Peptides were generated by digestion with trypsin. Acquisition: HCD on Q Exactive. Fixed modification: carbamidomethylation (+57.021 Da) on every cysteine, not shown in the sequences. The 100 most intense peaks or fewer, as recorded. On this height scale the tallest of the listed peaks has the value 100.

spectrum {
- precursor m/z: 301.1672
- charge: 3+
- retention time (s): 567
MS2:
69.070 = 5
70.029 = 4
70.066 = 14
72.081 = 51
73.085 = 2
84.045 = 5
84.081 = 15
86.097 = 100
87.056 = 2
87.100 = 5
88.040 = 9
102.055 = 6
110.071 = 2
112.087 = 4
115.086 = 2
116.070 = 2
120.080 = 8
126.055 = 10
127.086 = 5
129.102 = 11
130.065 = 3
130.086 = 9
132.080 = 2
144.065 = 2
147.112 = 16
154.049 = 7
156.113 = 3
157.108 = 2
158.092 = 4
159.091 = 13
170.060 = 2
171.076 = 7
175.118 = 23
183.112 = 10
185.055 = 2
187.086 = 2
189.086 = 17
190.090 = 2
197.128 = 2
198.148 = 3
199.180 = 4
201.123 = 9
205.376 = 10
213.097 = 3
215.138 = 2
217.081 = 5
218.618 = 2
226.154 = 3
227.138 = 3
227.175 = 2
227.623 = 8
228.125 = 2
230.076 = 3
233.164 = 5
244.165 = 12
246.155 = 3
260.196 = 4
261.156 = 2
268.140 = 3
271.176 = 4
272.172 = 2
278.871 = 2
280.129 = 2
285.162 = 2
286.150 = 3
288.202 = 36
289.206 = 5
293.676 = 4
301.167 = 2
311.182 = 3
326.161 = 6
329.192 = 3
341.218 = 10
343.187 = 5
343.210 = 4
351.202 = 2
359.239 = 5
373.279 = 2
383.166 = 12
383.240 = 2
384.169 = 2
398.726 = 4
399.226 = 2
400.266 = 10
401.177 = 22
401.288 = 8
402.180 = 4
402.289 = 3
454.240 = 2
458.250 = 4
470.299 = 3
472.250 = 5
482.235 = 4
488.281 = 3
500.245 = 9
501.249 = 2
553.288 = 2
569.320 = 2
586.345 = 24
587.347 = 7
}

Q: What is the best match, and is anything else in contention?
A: SEVWRPK (confidence 99%)

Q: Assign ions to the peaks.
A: 70.066 (immonium P), 72.081 (immonium V), 73.085 (immonium V 13C), 84.045 (immonium E-H2O), 84.081 (immonium K-NH3), 102.055 (immonium E), 112.087 (immonium R-NH3), 129.102 (y1-H2O), 130.086 (y1-NH3), 147.112 (y1), 159.091 (immonium W), 189.086 (a2), 190.090 (a2 13C), 217.081 (b2), 226.154 (y2-H2O), 227.138 (y2-NH3), 244.165 (y2), 285.162 (y4-NH3++), 293.676 (y4++), 301.167 (precursor+++), 343.210 (y5++), 383.240 (y3-NH3), 398.726 (y6-H2O++), 399.226 (y6-H2O++ 13C), 400.266 (y3), 569.320 (y4-NH3), 586.345 (y4), 587.347 (y4 13C)